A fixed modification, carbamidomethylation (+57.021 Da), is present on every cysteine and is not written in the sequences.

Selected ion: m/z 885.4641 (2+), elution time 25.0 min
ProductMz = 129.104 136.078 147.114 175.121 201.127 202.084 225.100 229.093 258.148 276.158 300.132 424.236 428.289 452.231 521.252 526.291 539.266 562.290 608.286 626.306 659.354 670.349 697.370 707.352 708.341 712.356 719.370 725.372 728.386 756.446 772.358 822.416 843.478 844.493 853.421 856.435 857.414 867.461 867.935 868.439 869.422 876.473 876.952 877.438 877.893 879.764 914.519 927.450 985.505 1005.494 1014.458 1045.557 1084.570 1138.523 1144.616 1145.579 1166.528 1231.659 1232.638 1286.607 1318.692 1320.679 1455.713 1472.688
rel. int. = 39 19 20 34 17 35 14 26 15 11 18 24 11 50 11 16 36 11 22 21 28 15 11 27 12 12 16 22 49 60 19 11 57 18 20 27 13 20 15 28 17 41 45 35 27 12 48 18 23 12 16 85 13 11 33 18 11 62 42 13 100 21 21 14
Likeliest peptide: SNIHSSVMASPGGLSAVR (prob. 0.99)
Mods: none
Calculated monoisotopic mass: 1768.8890 Da
Precursor mass error: +13.9 ppm
Explained intensity: 58%
Bonds covered: 10 of 17
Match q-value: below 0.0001
Organism: Homo sapiens
Order not shown by the fragments: S1-N2, P11-V17
Fragment matches: 175.121 y1, 201.127 LS internal, 202.084 b2, 225.100 HS internal, 258.148 GLS internal, 424.236 a4, 452.231 b4, 521.252 b5-18, 539.266 b5, 608.286 b6-18, 626.306 b6, 697.370 a7, 707.352 b7-18, 708.341 b7-17, 719.370 y15-18^2, 725.372 b7, 728.386 y15^2, 756.446 y8, 843.478 y9, 876.473 parent-18^2, 876.952 parent-17^2, 914.519 y10, 927.450 b9, 1045.557 y11, 1144.616 y12, 1231.659 y13, 1318.692 y14

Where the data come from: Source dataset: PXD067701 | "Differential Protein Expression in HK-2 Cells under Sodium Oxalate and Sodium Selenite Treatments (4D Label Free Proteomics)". Species of origin: Homo sapiens. Conditions of this sample: strain: HK-2; material: cells. Protease used: trypsin. Fragmentation by HCD; spectra measured on Q Exactive.